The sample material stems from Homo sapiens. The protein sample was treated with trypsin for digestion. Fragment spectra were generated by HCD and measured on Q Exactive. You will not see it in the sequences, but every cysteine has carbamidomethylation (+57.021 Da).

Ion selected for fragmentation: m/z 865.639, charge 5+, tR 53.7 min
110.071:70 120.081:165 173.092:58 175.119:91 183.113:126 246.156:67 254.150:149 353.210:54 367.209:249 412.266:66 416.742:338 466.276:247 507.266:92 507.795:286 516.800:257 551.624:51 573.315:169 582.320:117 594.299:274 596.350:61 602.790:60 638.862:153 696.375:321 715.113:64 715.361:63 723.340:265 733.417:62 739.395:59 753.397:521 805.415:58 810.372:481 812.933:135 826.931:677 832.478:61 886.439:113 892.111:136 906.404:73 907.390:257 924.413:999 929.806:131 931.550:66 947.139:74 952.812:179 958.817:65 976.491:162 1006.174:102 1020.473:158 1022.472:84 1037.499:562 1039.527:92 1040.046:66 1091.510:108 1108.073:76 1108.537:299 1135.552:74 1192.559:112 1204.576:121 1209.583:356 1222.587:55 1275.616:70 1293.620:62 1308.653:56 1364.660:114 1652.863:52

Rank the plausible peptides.
1) RAALPSHVVTMLDNFPTNLHPM[Oxidation]SQLSAAVTALNSESNFAR 0.99

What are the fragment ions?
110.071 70 H immonium
120.081 165 F immonium
173.092 58 int TA
175.119 91 y1
183.113 126 unknown
246.156 67 y2
254.150 149 unknown
353.210 54 unknown
367.209 249 b7^2
412.266 66 b4
416.742 338 b8^2
466.276 247 b9^2
507.266 92 y4
507.795 286 b10-H2O^2
516.800 257 b10^2
551.624 51 b15^3
573.315 169 b11-H2O^2
582.320 117 b11^2
594.299 274 y5
596.350 61 b6
602.790 60 unknown
638.862 153 b12^2
696.375 321 b13^2
715.113 64 unknown
715.361 63 unknown
723.340 265 y6
733.417 62 unknown
739.395 59 unknown
753.397 521 b14^2
805.415 58 unknown
810.372 481 y7
812.933 135 unknown
826.931 677 b15^2
832.478 61 b8
886.439 113 unknown
892.111 136 b24^3
906.404 73 y8-H2O
907.390 257 y8-NH3
924.413 999 y8
929.806 131 b25^3
931.550 66 b9
947.139 74 unknown
952.812 179 unknown
958.817 65 b26^3
976.491 162 unknown
1006.174 102 b28^3
1020.473 158 y9-NH3
1022.472 84 unknown
1037.499 562 y9
1039.527 92 unknown
1040.046 66 unknown
1091.510 108 y10-NH3
1108.073 76 b20^2
1108.537 299 y10
1135.552 74 unknown
1192.559 112 y11-NH3
1204.576 121 unknown
1209.583 356 y11
1222.587 55 unknown
1275.616 70 unknown
1293.620 62 unknown
1308.653 56 y12
1364.660 114 unknown
1652.863 52 b15

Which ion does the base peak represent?
The signal at m/z 924.413 corresponds to y8, namely the last 8 residues (NSESNFAR), charge 1+.